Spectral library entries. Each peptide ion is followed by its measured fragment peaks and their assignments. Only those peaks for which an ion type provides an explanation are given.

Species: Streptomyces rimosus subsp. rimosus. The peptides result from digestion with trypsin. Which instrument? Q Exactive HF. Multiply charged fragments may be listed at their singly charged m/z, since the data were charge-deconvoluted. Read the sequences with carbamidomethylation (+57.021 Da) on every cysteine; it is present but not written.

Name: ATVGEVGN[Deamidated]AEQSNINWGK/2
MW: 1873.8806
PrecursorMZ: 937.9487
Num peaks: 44
129.102 11 y1-H2O
130.086 6 y1-NH3
145.097 6 a2
147.113 7 y1
155.081 5 b2-H2O
157.097 7 VG internal
159.077 5 GE-CO internal
173.092 14 b2
173.129 8 TV-CO internal
186.124 4 y2-H2O
187.072 11 GE internal
201.124 10 TV internal
204.135 28 y2
228.134 6 NI internal
244.094 5 GN[Deamidated]A internal
254.150 21 b3-H2O
258.109 8 EQ internal
286.140 33 VGE internal
301.191 6 a4
329.185 9 b4
343.164 6 GEVG internal
385.209 4 VGEV internal
390.214 17 y3
430.233 6 a5
440.214 26 b5-H2O
458.225 17 b5
487.236 6 y4-NH3
504.259 36 y4
539.286 14 b6-H2O
557.291 6 b6
731.389 12 y6
818.415 23 y7
928.471 9 y8-H2O
929.432 25 b10
946.483 14 y8
1058.492 5 y9-NH3
1075.517 20 y9
1146.563 27 y10
1261.594 28 y11
1301.591 7 y12-NH3
1318.609 100 y12
1400.661 5 y13-NH3
1417.675 28 y13
1603.756 16 y15
Match confidence: almost certain

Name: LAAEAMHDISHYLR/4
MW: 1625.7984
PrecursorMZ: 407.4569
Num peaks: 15
136.076 100 imm Y
157.132 34 a2
158.092 19 y1-NH3
175.119 89 y1
185.128 11 b2
288.203 15 y2
451.265 16 y3
586.290 29 y9 2+
588.331 13 y4
621.806 24 y10 2+
675.352 16 y5
677.320 16 y11-H2O 2+
885.466 14 y7-H2O
903.474 24 y7
1040.527 52 y8
Match confidence: almost certain

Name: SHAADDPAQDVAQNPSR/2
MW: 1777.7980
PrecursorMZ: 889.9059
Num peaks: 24
158.093 2 y1-NH3
175.120 23 y1
197.103 8 a2
225.099 74 b2
278.124 5 b3-H2O
296.135 37 b3
359.203 10 y3
367.173 9 b4
473.247 8 y4
482.202 13 b5
579.221 7 b6-H2O
597.228 40 b6
601.306 3 y5
672.343 7 y6
771.414 15 y7
880.903 4 precursor-H2O 2+
886.434 8 y8
1014.499 7 y9
1107.479 3 b11
1182.590 100 y11
1297.628 15 y12
1412.638 17 y13
1483.681 26 y14
1554.719 31 y15
Match confidence: almost certain

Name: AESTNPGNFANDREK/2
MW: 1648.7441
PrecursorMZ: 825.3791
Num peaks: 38
129.102 1 y1-H2O
147.112 1 y1
155.081 2 PG internal
171.076 2 ST-H2O internal
173.093 6 a2
186.087 1 AN internal
189.086 2 ST internal
201.087 13 b2
216.096 2 TN internal
269.124 2 NPG internal
270.107 4 b3-H2O
285.119 3 STN-H2O internal
288.120 6 b3
303.131 5 STN internal
371.157 5 b4-H2O
432.258 7 y3
485.198 4 b5-H2O
486.184 1 b5-NH3
503.210 2 b5
525.751 2 y9 2+
565.272 1 y10-H2O 2+
565.765 3 y10-NH3 2+
622.788 2 y11-NH3 2+
661.322 4 y5
732.366 8 y6
816.369 2 precursor-H2O 2+
816.865 3 precursor-NH3 2+
879.431 7 y7
993.473 5 y8
1033.474 2 y9-NH3
1050.500 8 y9
1129.536 2 y10-H2O
1130.520 8 y10-NH3
1147.551 100 y10
1244.563 2 y11-NH3
1261.592 12 y11
1362.654 2 y12
1449.675 6 y13
Match confidence: almost certain

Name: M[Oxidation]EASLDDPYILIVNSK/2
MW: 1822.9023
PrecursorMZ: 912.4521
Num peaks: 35
129.103 15 y1-H2O
136.076 18 imm Y
147.113 10 y1
173.129 12 SL-CO internal
201.124 9 SL internal
213.087 15 b2-CH4SO
213.161 9 IV internal
233.129 9 PY-CO internal
234.146 22 y2
249.091 37 a2
259.076 29 b2-H2O
261.124 14 PY internal
277.086 100 b2
284.125 24 b3-CH4SO
301.151 8 VNS internal
330.113 8 b3-H2O
331.162 11 y3-NH3
348.124 84 b3
348.186 35 y3
374.209 19 PYI internal
417.144 21 b4-H2O
435.156 22 b4
447.256 53 y4
560.340 40 y5
600.378 15 PYILI internal
673.424 44 y6
786.508 15 y7
830.431 16 y15-NH3 2+
880.467 8 precursor-CH4SO 2+
1046.631 74 y9
1161.657 20 y10
1276.681 45 y11
1389.756 16 y12
1476.798 34 y13
1547.835 13 y14
Match confidence: highly likely